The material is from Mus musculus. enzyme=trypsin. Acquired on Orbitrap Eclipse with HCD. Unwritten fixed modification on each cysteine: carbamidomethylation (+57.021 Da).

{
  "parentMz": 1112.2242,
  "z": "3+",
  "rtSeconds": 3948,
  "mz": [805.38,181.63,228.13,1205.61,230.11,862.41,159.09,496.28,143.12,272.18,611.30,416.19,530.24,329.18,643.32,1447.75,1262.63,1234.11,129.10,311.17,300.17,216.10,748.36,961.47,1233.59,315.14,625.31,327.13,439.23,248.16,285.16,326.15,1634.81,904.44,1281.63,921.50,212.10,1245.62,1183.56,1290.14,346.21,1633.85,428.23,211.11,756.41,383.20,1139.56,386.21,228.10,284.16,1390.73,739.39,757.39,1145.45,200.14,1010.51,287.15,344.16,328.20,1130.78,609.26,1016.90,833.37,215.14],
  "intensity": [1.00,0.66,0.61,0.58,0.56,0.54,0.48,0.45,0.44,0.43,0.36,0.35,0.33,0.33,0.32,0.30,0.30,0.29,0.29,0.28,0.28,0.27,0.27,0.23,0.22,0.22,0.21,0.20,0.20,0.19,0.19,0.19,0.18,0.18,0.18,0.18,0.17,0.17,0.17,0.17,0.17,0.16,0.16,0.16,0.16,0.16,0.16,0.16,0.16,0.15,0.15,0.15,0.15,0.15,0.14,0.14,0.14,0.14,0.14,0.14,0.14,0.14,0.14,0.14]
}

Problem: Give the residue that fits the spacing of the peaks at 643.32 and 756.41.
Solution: They sit 113.09 apart, and that matches leucine or isoleucine (L/I) (residue mass 113.08).

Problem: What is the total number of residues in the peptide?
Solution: Length: 29 residues.

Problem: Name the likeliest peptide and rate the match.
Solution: INTQWLLTSGTTEANAWK(glut)STLVGHDTFTK (0.90)

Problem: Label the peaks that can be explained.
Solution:
- y1-H2O, 129.10
- imm W, 159.09
- a2, 200.14
- b2-NH3, 211.11
- int TQ-H2O, 212.10
- int LT, 215.14
- int NT, 216.10
- b2, 228.13
- int TQ, 230.11
- y2, 248.16
- int WL-CO, 272.18
- int QW-CO, 287.15
- int WL, 300.17
- b3-H2O, 311.17
- int QW, 315.14
- b3, 329.18
- int NTQ, 344.16
- int TQW, 416.19
- int QWL, 428.23
- b4-H2O, 439.23
- y4, 496.28
- int NTQW, 530.24
- y5, 611.30
- b5-H2O, 625.31
- b5, 643.32
- b6-NH3, 739.39
- y6, 748.36
- b6, 756.41
- y7, 805.38
- y8, 904.44
- y20++, 1139.56
- y11, 1205.61
- y22++, 1233.59
- y23-NH3++, 1281.63
- y23++, 1290.14
- y12, 1447.75

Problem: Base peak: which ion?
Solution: The ion at m/z 805.38 is y7, corresponding to the last 7 residues (GHDTFTK), charge 1+.

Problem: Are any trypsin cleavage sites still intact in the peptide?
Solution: Zero.

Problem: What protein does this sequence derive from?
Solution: Streptavidin (P22629, Streptomyces avidinii), residues 128 to 156.